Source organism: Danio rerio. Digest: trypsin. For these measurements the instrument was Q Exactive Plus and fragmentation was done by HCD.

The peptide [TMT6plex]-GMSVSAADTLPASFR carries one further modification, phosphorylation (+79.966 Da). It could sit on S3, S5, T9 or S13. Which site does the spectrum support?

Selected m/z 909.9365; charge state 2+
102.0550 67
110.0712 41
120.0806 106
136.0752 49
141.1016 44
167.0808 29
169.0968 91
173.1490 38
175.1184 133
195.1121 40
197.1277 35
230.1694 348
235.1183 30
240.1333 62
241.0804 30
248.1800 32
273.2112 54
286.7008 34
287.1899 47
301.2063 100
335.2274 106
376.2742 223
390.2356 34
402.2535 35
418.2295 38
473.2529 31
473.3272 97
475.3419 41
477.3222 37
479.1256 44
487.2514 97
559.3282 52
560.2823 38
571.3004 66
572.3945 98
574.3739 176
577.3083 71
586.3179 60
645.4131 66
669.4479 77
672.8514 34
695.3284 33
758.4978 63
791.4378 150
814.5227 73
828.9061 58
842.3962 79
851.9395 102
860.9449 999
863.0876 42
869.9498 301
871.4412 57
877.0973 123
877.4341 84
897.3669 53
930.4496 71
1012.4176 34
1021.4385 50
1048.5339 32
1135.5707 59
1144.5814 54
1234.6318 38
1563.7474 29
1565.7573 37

Localization to S3 is in line with y11+ at 1135.5707 and y12+ at 1234.6318; localization to S5 is not. The observation of y7+ at 791.4378, y11+ at 1135.5707 and y12+ at 1234.6318 is consistent with S3 and inconsistent with T9. S3 fits y5+ at 577.3083, y7+ at 791.4378 and y11+ at 1135.5707; the alternative, S13, fails to. S3 carries the modification: [TMT6plex]-GMS[Phospho]VSAADTLPASFR.

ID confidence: confident
Peak labels:
m/z 175.12: y1+ +R
m/z 577.31: y5+
m/z 791.44: y7+ +TL
m/z 1048.53: y10+ +AAD
m/z 1135.57: y11+ +S
m/z 1234.63: y12+ +V
m/z 287.19: b1+ +[TMT6plex]-G
m/z 418.23: b2+ +M
m/z 560.28: y5-NH3+
m/z 487.25: b3-H3PO4+
m/z 586.32: b4-H3PO4+
m/z 930.45: b8-H3PO4+
m/z 1144.58: b10-H3PO4+
m/z 390.24: a2+
m/z 860.94: prec-H3PO4++
m/z 120.08: F immonium
m/z 230.17: intact tag